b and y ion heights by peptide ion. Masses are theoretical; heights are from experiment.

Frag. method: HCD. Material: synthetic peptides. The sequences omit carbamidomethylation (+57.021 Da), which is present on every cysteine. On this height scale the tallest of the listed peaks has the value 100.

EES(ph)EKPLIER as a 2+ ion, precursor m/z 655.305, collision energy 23
175.119:14.0[y1] 259.092:5.0[b2] 304.162:9.0[y2] 378.242:4.0[y6++]
417.246:7.0[y3] 442.764:9.0[y7++] 526.263:14.0[y8++] 568.250:4.0[b9++]
590.784:10.0[y9++] 627.382:100.0[y5] 683.228:5.0[b5] 755.477:16.0[y6]
884.520:12.0[y7]

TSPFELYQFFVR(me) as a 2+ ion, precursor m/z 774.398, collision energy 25
189.087:3.0[b2] 189.135:4.0[y1] 288.203:2.0[y2] 433.208:1.0[b4]
435.271:4.0[y3] 562.251:3.0[b5] 582.340:7.0[y4] 631.832:1.0[y9++]
675.335:2.0[b6] 680.358:100.0[y10++] 710.398:13.0[y5] 723.874:4.0[y11++]
873.462:26.0[y6] 986.546:16.0[y7] 1115.588:16.0[y8] 1262.657:6.0[y9]
1359.710:5.0[y10]

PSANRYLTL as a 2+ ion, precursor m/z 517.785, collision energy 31
132.102:11.0[y1] 185.092:15.0[b2] 233.150:24.0[y2] 263.640:5.0[b5++]
345.172:14.0[b6++] 401.714:15.0[b7++] 452.238:11.0[b8++] 526.273:5.0[b5]
665.398:3.0[y5] 689.337:12.0[b6] 779.441:13.0[y6] 802.421:26.0[b7]
850.478:45.0[y7] 903.468:6.0[b8] 937.510:100.0[y8]

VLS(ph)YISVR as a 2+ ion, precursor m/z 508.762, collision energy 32
175.119:31.0[y1] 213.160:51.0[b2] 237.655:2.0[y4++] 274.187:12.0[y2]
319.187:3.0[y5++] 361.219:97.0[y3] 380.158:17.0[b3] 474.303:100.0[y4]
637.367:84.0[y5] 804.365:72.0[y6] 917.449:3.0[y7]

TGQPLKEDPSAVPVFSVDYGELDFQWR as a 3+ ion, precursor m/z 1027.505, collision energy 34
159.076:11.0[b2] 175.119:44.0[y1] 287.135:27.0[b3] 361.198:26.0[y2]
384.188:9.0[b4] 483.748:3.0[b9++] 489.257:18.0[y3] 497.272:15.0[b5]
527.264:3.0[b10++] 562.783:8.0[b11++] 612.317:5.0[b12++] 625.367:6.0[b6]
636.325:100.0[y4] 751.352:37.0[y5] 754.409:12.0[b7] 864.436:37.0[y6]
869.436:38.0[b8] 966.489:4.0[b9] 993.479:20.0[y7] 1050.500:72.0[y8]
1053.521:6.0[b10] 1106.539:5.0[y19++] 1124.558:26.0[b11] 1213.564:59.0[y9]
1223.627:48.0[b12] 1328.591:57.0[y10] 1419.748:5.0[b14] 1427.659:15.0[y11]
1514.691:23.0[y12] 1661.759:12.0[y13] 1760.828:2.0[y14] 1857.881:11.0[y15]